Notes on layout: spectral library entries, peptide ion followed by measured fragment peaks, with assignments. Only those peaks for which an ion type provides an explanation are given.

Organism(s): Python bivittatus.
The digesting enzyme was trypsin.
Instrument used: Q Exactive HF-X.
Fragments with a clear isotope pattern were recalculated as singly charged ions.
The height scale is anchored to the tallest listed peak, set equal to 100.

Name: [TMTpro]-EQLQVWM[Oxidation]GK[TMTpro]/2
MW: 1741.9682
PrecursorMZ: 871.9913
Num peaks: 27
305.214 24 tag ion
406.262 9 a(1)
434.257 45 b(1)
451.320 25 y(1)
508.341 48 y(2)
534.322 9 a(2)
562.316 46 b(2)
591.379 44 y(3)-CH4SO
647.405 13 a(3)
655.377 17 y(3)
675.400 41 b(3)
775.462 14 a(4)
777.458 68 y(4)-CH4SO
803.458 97 b(4)
841.456 31 y(4)
874.532 17 a(5)
876.526 27 y(5)-CH4SO
902.527 87 b(5)
940.526 12 y(5)
1004.584 17 y(6)-CH4SO
1060.611 20 a(6)
1068.583 8 y(6)
1088.606 30 b(6)
1117.667 13 y(7)-CH4SO
1171.642 16 b(7)-CH4SO
1245.731 8 y(8)-CH4SO
1742.975 100 precursor
How sure: confident

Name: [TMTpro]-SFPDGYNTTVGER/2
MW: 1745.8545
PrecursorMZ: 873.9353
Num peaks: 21
175.119 13 y(1)
305.214 7 tag ion
344.156 3 y(3)-NH3
361.183 3 y(3)
364.251 3 a(1)
392.246 20 b(1)
460.251 3 y(4)
511.320 7 a(2)
521.304 3 b(2)-H2O
539.315 11 b(2)
751.394 13 b(4)
808.415 4 b(5)
971.478 4 b(6)
996.474 59 y(9)
1085.522 3 b(7)
1111.500 3 y(10)
1168.560 3 b(8)-H2O
1208.554 23 y(11)
1269.606 3 b(9)-H2O
1355.623 5 y(12)
1746.857 100 precursor
How sure: confident